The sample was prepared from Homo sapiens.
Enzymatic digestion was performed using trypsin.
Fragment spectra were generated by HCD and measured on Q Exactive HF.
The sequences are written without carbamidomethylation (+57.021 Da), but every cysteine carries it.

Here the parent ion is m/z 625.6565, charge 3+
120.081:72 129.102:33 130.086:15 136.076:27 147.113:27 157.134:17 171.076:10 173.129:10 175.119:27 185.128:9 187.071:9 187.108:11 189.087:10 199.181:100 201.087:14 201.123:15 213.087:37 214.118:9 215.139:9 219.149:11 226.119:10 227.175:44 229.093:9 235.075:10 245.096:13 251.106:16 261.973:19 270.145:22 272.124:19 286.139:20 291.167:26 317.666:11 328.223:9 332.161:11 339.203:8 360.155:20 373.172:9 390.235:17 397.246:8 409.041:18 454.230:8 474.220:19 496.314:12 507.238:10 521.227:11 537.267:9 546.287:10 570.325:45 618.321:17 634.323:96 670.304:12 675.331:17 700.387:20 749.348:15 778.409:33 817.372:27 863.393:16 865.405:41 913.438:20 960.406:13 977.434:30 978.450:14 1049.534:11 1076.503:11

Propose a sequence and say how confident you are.
LITSVADVVNNDPM(ox)VGSK
ID confidence: 0.99

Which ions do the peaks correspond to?
- 199.181: a2
- 634.323: y6
- 570.325: y6-CH4SO
- 227.175: b2
- 129.102: y1-H2O
- 977.434: y9
- 147.113: y1
- 291.167: y3
- 700.387: b7
- 286.139: int. VAD
- 913.438: y9-CH4SO
- 390.235: y4
- 863.393: y8
- 130.086: y1-NH3
- 749.348: y7
- 960.406: y9-NH3
- 496.314: b5-H2O
- 1076.503: y10
- 317.666: y6 2+
- 187.108: y4-NH3 2+
- 328.223: b3
- 373.172: int. SVAD
- 537.267: y5
- 397.246: b4-H2O

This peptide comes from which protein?
Glycogen phosphorylase, liver form (PYGL, P06737), residues 623 to 640.